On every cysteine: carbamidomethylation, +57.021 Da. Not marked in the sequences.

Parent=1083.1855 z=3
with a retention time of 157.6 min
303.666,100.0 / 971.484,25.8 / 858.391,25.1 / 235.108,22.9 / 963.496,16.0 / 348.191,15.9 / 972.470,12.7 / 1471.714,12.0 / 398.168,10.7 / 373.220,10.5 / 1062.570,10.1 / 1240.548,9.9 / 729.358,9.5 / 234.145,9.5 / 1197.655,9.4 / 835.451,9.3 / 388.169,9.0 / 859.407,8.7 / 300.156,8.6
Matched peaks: y2 234.145 | y6 729.358 | y7 858.391 | y8 971.484 | y10 1197.655 | y12 1471.714 | b2 235.108 | b3 348.191 | b11-17 1240.548 | internal-PGEN 398.168
Best match: AYIVTNDYYPGENYINCLLLEAFNYSK
Match probability: 90%
Chemical formula: C150H215N33O46S; Theoretical neutral mass: 3246.5220 Da; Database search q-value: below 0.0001; Protein match: DUF4071 domain-containing protein (SMU_606, Q8DV93); Residues: 300-326; Protein's organism: Streptococcus mutans; Precursor neutral mass: 3246.535 Da; Residues the ladder does not order: A1-Y2, V4-I15, N16-C17, A22-Y25, S26-K27

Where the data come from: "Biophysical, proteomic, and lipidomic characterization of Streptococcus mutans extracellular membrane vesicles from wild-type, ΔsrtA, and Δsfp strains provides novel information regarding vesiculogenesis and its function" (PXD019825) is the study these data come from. Sample species: Streptococcus mutans serotype C. Conditions of this sample: material: cytoplasmic membrane; medium: Terleckyj defined medium; genotype: wild type. Cleaved with trypsin. The instrument in this experiment was Q Exactive HF.